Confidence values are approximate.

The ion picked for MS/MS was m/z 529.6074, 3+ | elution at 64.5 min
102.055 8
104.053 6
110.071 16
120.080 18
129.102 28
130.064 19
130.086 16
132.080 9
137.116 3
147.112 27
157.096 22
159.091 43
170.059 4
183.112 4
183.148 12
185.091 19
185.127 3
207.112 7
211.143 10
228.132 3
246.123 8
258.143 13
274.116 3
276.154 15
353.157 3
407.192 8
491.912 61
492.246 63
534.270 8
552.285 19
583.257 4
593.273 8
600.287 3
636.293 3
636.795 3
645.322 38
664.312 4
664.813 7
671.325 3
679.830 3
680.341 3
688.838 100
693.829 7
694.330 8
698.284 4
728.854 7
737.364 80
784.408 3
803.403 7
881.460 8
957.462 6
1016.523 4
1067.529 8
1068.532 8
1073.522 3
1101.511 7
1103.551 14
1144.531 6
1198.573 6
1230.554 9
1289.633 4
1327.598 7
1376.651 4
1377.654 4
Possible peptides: {"IPSWSGRPIWMEK": "99%"}
Mass error: -4.5 ppm | Bond coverage: 11 of 12 | Organism: Homo sapiens | Residues whose order the peaks leave open: G6-R7
Matched peaks: [(102.055, "imm E"), (104.053, "imm M"), (129.102, "y1-H2O"), (130.086, "y1-NH3"), (147.112, "y1"), (157.096, "int PS-CO"), (159.091, "imm W"), (183.148, "a2"), (185.091, "int PS"), (211.143, "b2"), (246.123, "int SW-CO"), (258.143, "y2-H2O"), (274.116, "int SW"), (276.154, "y2"), (407.192, "y3"), (491.912, "y12(3+)"), (492.246, "y12(3+) M+1"), (552.285, "y9(2+)"), (593.273, "y4"), (645.322, "y10(2+)"), (671.325, "int PSWSGR"), (679.830, "y11-H2O(2+)"), (688.838, "y11(2+)"), (728.854, "y12-NH3(2+)"), (737.364, "y12(2+)"), (784.408, "b7"), (803.403, "y6"), (881.460, "b8"), (1016.523, "y8"), (1103.551, "y9"), (1289.633, "y10"), (1376.651, "y11"), (1377.654, "y11 M+1")]

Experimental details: Sample: Homo sapiens. Sample conditions: extract: whole proteome; method: triplex SILAC (light/medium/heavy), basic reversed-phase fractionation, Q Exactive; silac mix: light lenalidomide 1 uM, medium lenalidomide 10 uM, heavy DMSO; fraction: 23. Proteins were subjected to digestion with trypsin. Frag. method: HCD.